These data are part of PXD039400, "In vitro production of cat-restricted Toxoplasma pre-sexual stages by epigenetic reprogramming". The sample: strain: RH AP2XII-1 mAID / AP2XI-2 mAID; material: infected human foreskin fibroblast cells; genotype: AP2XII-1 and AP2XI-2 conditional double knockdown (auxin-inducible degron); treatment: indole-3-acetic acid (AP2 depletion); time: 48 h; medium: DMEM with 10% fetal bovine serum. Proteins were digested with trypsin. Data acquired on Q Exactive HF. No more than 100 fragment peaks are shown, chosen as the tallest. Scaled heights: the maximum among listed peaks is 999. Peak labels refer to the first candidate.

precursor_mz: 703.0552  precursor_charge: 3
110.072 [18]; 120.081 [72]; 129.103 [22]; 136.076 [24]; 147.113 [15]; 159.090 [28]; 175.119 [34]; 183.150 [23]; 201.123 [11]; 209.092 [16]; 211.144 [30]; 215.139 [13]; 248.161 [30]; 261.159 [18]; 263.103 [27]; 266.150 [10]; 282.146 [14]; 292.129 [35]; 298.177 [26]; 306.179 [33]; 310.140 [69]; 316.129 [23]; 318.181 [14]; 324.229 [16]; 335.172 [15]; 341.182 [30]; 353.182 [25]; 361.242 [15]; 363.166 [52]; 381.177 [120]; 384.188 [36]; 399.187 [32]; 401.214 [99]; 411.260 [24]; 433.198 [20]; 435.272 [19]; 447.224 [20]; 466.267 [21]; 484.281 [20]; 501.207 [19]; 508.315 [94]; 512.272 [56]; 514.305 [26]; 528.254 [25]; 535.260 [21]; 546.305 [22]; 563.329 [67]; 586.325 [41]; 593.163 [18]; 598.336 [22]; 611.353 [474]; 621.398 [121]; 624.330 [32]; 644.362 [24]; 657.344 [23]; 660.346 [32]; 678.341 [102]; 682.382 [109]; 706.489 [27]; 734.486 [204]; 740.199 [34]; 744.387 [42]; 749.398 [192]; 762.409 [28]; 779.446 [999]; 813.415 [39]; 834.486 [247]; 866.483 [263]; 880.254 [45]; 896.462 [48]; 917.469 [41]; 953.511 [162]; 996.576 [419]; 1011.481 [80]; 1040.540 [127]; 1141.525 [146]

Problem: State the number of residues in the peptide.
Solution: Number of residues: 20.

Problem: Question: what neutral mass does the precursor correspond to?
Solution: The value is 2106.144 Da, the product of (m/z − 1.00728) and 3.

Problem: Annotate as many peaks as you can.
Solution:
* 175.12 = y1+
* 401.21 = y3+
* 514.31 = y4+
* 611.35 = y5+
* 306.18 = y5++
* 682.38 = y6+
* 779.45 = y7+
* 866.48 = y8+
* 953.51 = y9+
* 1040.54 = y10+
* 211.14 = b2+
* 324.23 = b3+
* 411.26 = b4+
* 508.32 = b5+
* 621.40 = b6+
* 734.49 = b7+
* 996.58 = b9+
* 384.19 = y3-NH3+
* 762.41 = y7-NH3+
* 678.34 = y13-H2O++
* 183.15 = a2+
* 706.49 = a7+
* 201.12 = internal LS
* 261.16 = internal LF
* 263.10 = internal FD
* 266.15 = internal PAP
* 298.18 = internal PLS
* 353.18 = internal SPAP
* 447.22 = internal LFDA
* 586.33 = internal PLLFD
* 120.08 = imm F

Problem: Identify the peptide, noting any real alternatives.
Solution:
  LPLSPLLFDASSSPAPLPER - high, 99%

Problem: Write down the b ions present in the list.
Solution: b2, b3, b4, b5, b6, b7 and b9.

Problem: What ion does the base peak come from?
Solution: Assignment for m/z 779.446: y7+, i.e. the last 7 residues (PAPLPER), charge 1+.

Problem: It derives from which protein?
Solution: IgA-specific metalloendopeptidase (BN1205_067970, A0A0F7V8L3, Toxoplasma gondii), residues 63 to 82; it is shared, with other genes numbering 1.

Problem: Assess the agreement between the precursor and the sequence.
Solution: theoretical_mz=703.0526; error=+3.6 ppm.